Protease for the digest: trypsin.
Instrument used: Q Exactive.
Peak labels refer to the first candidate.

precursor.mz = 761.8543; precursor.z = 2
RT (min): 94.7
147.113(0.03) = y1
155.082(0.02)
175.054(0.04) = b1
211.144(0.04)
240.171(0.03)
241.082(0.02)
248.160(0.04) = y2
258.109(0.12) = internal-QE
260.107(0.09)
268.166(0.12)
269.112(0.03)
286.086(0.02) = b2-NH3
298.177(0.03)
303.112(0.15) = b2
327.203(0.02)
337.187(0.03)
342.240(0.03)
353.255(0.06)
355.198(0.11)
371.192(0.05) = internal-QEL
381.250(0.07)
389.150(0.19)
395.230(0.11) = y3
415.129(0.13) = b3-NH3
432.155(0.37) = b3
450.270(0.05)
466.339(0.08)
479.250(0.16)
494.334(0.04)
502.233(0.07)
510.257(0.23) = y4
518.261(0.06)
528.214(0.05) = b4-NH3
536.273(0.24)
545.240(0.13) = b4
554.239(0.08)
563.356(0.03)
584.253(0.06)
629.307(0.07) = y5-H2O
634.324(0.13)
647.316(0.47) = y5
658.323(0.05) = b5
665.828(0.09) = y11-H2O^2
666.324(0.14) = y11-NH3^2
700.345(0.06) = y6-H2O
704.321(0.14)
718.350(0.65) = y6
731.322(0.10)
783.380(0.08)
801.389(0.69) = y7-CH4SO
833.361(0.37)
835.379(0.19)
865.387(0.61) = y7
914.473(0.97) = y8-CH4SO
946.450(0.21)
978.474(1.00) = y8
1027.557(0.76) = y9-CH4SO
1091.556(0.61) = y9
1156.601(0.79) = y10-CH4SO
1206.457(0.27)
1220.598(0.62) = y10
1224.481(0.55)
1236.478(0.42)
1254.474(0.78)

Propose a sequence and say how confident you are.
[Carbamyl]-MQELLM[Oxidation]AHDFTK
Assignment confidence: probable

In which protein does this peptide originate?
EH domain-containing protein 2 (EHD2, Q9NZN4), residues 359 to 370.

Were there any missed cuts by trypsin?
None were missed.

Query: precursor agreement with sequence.
By calculation the m/z is 761.8551, which means an error of -1.0 ppm.